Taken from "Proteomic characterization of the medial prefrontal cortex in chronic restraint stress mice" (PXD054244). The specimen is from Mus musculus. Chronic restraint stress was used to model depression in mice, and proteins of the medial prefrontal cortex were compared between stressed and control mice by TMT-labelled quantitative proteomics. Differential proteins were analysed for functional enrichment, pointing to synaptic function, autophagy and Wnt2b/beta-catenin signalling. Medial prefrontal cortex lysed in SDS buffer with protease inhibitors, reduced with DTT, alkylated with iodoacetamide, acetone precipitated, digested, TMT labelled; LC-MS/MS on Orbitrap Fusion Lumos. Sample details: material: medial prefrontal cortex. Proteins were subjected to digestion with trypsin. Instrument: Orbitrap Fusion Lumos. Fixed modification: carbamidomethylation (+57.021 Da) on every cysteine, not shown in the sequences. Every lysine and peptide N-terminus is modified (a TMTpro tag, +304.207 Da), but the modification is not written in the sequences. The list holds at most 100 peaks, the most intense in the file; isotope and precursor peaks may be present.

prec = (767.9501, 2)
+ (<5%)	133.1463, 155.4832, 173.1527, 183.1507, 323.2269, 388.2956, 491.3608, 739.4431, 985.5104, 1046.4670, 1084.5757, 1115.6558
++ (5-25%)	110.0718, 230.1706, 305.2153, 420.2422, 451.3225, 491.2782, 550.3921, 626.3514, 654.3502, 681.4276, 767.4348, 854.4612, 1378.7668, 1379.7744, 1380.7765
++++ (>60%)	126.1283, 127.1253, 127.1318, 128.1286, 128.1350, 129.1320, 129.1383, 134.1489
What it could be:
1) DAYLSMVK [confident]
PTMs: only the fixed ones
Chemical formula: C57[13C]14H117N11[15N]4O19S
Matched intensity: 90%
Protein: A-kinase anchor protein SPHKAP (Sphkap, Q6NSW3)
Species: Mus musculus
Precursor neutral mass: 1533.886 Da
Stretches of unproven order: L4-S5
Fragment annotation:
m/z 126.1283: reporter
m/z 127.1318: reporter
m/z 128.1350: reporter
m/z 129.1383: reporter
m/z 127.1253: reporter
m/z 128.1286: reporter
m/z 134.1489: reporter
m/z 129.1320: reporter
m/z 420.2422: b1
m/z 854.4612: b5
m/z 654.3502: b3
m/z 451.3225: y1
m/z 491.2782: b2
m/z 305.2153: tag ion
m/z 626.3514: a3
m/z 550.3921: y2
m/z 681.4276: y3
m/z 1084.5757: b7
m/z 985.5104: b6
m/z 1115.6558: y7
m/z 133.1463: reporter